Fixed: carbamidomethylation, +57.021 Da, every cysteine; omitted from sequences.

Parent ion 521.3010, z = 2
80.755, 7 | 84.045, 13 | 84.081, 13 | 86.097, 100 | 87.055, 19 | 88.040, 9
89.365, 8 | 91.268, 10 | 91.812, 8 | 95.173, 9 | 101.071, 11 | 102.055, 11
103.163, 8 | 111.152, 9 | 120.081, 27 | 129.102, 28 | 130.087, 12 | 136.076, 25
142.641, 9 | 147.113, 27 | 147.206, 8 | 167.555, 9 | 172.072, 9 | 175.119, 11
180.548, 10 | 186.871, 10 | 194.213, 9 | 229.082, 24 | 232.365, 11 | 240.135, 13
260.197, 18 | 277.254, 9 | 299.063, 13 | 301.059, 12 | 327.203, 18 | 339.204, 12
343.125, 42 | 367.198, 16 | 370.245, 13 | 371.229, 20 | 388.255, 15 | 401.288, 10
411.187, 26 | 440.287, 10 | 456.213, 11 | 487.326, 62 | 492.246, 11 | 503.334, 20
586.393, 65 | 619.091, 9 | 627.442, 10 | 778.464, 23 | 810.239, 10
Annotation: y1 at 147.113, b2 at 229.082, b3 at 343.125, b4 at 456.213, y1-18 at 129.102, y1-17 at 130.087, immonium K-17 at 84.081, immonium L/I at 86.097, immonium N at 87.055
What it could be:
* [Acetyl]-AN[Deamidated]NLRILGK 0.85
PTMs: acetylation on the N-terminus and deamidation on N2
Theoretical neutral mass: 1040.5978 Da
Precursor error: -10.0 ppm
Matched intensity: 30%
Precursor neutral mass: 1040.587 Da
Residues the ladder does not order: A1-N2, R5-G8

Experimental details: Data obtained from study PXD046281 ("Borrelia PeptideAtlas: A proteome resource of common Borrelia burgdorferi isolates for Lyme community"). The biological material was derived from Borreliella burgdorferi. Experimental condition: run type: fraction series; strain: B31-5A4; extract: total proteome, high pH reversed-phase fractionation; fraction: fraction 9.